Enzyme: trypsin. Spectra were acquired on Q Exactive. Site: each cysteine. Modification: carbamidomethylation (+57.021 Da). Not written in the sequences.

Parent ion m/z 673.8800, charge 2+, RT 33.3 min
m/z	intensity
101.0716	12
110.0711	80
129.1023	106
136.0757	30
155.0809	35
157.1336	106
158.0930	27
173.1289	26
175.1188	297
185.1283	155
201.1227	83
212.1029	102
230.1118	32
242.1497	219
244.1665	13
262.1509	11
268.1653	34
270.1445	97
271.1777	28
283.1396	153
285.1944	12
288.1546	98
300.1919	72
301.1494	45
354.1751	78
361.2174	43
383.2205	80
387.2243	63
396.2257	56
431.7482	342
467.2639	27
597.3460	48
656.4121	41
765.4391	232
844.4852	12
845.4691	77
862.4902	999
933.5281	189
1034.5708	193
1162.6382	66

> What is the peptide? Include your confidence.
1. LAGATAPPAHVVSR - 99%

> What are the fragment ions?
imm. H: 110.0711
a2: 157.1336
y1-NH3: 158.0930
y1: 175.1188
b2: 185.1283
int. GAT-H2O: 212.1029
int. GAT: 230.1118
b3: 242.1497
y2: 262.1509
int. TAP: 270.1445
int. AGAT: 301.1494
y3: 361.2174
y7^2+: 383.2205
b5-H2O: 396.2257
y8^2+: 431.7482
y9^2+: 467.2639
y5: 597.3460
y7: 765.4391
y8-H2O: 844.4852
y8-NH3: 845.4691
y8: 862.4902
y9: 933.5281
y10: 1034.5708
y12: 1162.6382

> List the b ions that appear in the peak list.
b2 and b3.

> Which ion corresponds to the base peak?
The peak at m/z 862.4902 is assigned to y8, which represents the last 8 residues (PPAHVVSR), charge 1+.

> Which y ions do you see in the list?
y1, y2, y3, y5, y7, y8, y9, y10 and y12.